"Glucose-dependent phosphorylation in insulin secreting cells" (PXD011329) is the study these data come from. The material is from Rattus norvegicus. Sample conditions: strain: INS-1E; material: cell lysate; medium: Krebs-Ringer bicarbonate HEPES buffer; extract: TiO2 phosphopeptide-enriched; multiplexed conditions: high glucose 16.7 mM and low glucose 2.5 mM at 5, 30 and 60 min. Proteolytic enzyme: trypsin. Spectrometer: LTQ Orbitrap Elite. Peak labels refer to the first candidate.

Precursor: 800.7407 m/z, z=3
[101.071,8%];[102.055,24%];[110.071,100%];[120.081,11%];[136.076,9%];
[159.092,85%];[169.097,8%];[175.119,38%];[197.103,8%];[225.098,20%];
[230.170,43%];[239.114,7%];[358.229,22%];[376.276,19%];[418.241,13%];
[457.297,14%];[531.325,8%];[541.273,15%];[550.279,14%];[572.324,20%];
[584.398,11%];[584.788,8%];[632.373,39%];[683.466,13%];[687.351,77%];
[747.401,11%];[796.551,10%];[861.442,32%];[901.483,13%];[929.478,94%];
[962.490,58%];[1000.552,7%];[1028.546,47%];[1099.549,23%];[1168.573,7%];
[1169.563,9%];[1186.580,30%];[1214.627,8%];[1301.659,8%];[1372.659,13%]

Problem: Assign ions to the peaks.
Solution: 175.12 is y1, 418.24 is y4, 531.33 is y5, 632.37 is y6, 747.40 is y7, 861.44 is y8, 962.49 is y9, 1099.55 is y10, 550.28 is y10(2+), 1186.58 is y11, 1372.66 is y12, 358.23 is b1, 457.30 is b2, 572.32 is b3, 687.35 is b4, 929.48 is b6, 1028.55 is b7, 1214.63 is b8, 1301.66 is b9, 541.27 is y10-18(2+), 1168.57 is y11-18, 1169.56 is y11-17, 584.79 is y11-18(2+), 901.48 is a6, 1000.55 is a7, 197.10 is int SH-28, 225.10 is int SH, 239.11 is int HT, 101.07 is imm(Q), 102.06 is imm(E), 110.07 is imm(H), 159.09 is imm(W), 230.17 is cleaved tag

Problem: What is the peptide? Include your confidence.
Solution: {"(tmt)-QVDDLEVWSHTNDTIGSVR": "99%"}

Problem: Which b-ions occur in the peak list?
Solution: b1, b2, b3, b4, b6, b7, b8 and b9.

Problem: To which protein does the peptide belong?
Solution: ubiquitinyl hydrolase 1 (Usp9x, A0A0G2K2C7), residues 903 to 921.